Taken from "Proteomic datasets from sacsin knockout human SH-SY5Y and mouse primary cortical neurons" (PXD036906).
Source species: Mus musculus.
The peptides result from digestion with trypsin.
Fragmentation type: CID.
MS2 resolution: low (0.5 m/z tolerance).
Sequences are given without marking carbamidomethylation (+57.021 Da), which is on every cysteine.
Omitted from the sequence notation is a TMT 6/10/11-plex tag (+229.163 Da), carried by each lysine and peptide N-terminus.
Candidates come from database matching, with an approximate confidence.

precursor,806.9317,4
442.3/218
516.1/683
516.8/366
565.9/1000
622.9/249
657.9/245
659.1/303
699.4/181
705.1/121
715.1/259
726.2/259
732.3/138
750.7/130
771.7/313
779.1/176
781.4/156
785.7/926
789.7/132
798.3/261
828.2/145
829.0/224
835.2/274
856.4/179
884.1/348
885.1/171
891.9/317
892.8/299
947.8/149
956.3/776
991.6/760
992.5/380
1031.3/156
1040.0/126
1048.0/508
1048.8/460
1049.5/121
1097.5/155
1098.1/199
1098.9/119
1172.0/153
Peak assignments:
* 785.7 = y13(2+)
* 835.2 = y14(2+) +V
* 891.9 = y15(2+) +N
* 956.3 = y16(2+) +Q
* 991.6 = y17(2+) +A
* 1048.0 = y18(2+) +L
* 1097.5 = y19(2+) +V
* 732.3 = y19(3+)
* 781.4 = y20(3+) +F
* 779.1 = b12(2+)
* 699.4 = y5-H2O or y18(3+)
* 856.4 = y22(3+) or a6
ID: LNSDPQFVLAQNVGTTHDLLDICLRR
How sure: 0.90
Modified residues: only the fixed ones; Elemental formula: C137[13C]4H231N40[15N]O43S; Error: +0.1 ppm; Share of listed intensity explained: 37%; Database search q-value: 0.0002; From protein: Bleomycin hydrolase (Blmh, Q8R016); Residues: 18-43; Protein's organism: Mus musculus; Observed mass: 3223.698 Da; Residues whose order the peaks leave open: L1-Q6, G14-R26